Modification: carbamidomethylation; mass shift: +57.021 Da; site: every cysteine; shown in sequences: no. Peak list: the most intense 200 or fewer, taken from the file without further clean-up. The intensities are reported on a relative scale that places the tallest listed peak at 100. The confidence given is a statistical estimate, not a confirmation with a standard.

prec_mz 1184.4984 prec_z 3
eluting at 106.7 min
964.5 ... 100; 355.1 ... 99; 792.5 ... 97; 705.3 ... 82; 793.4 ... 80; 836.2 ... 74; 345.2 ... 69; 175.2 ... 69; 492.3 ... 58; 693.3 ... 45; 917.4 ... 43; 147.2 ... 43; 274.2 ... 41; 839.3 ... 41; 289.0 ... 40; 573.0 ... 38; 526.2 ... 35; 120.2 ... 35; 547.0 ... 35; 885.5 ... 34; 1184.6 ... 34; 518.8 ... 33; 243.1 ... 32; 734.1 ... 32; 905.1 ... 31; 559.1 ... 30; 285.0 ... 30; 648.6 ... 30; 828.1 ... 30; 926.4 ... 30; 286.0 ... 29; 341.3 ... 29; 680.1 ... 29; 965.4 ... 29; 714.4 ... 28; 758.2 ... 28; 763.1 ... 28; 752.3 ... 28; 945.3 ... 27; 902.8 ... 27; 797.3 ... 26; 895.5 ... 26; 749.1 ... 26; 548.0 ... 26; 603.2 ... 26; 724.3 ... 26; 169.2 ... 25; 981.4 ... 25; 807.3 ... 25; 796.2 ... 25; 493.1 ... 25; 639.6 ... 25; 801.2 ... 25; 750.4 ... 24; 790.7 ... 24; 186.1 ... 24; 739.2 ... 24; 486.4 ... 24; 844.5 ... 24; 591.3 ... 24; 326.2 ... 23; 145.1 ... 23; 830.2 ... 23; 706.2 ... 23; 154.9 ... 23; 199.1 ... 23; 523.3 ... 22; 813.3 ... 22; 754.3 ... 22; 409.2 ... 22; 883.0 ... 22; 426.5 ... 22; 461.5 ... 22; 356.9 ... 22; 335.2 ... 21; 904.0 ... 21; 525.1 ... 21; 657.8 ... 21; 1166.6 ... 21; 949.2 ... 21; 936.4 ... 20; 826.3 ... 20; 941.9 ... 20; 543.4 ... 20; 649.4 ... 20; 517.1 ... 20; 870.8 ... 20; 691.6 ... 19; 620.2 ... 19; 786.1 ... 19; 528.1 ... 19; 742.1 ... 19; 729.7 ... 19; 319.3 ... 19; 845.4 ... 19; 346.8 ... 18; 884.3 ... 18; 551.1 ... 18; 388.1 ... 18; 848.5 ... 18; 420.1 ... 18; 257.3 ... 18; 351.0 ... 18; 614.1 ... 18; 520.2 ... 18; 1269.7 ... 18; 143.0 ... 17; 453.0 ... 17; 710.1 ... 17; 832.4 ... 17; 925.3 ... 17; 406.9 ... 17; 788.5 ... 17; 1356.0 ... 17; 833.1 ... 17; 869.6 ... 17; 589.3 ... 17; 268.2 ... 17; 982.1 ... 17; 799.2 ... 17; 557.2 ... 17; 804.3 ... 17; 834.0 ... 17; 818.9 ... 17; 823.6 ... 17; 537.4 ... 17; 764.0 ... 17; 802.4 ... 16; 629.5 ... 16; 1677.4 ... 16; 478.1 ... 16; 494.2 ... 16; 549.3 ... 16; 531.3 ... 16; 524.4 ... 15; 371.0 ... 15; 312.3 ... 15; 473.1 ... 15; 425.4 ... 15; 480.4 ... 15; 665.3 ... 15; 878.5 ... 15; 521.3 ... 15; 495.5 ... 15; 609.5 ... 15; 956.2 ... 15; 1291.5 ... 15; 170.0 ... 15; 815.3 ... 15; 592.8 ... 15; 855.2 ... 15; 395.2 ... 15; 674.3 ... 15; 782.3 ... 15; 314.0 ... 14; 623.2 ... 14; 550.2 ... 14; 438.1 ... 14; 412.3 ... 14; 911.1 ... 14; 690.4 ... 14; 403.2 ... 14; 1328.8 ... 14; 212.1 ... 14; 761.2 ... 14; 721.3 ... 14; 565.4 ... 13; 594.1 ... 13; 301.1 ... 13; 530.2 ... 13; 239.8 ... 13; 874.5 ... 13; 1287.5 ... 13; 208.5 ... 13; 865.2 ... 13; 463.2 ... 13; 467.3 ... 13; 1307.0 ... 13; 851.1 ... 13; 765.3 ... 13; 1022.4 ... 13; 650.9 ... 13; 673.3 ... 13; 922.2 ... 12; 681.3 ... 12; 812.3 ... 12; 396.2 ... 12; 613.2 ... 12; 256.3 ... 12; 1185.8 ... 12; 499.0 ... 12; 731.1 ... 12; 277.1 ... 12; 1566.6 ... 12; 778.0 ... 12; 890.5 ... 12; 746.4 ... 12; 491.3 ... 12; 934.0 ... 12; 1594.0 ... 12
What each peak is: 175.2 y1, 274.2 y2, 345.2 y3, 492.3 y4, 705.3 y7, 792.5 y8, 964.5 y10, 547.0 y11++, 1566.6 y15, 890.5 y9-NH3, 199.1 b2-H2O, 120.2 immonium F, 493.1 y4 M+1, 706.2 y7 M+1, 965.4 y10 M+1
Top hit: DTSPFSQNM(ox)FCSGDPAVQQDACQGDSGGVFAVR
Match confidence: probable
Theoretical neutral mass: 3550.4824 Da
Bonds covered: 9 of 32
Order not shown by the fragments: D1-Q18, Q19-C22, G24-D25, G27-V29

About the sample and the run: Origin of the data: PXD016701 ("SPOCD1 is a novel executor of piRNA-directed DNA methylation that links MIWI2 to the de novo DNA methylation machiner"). Material from Mus musculus was analysed. The sample: material: foetal testis; time: embryonic day 16.5; genotype: wild type; treatment: benzonase; extract: anti-HA immunoprecipitation. The proteins had been digested by trypsin. Mass spectrometer Orbitrap Fusion Lumos, fragmentation HCD. Fragment m/z values are accurate only to about 0.5.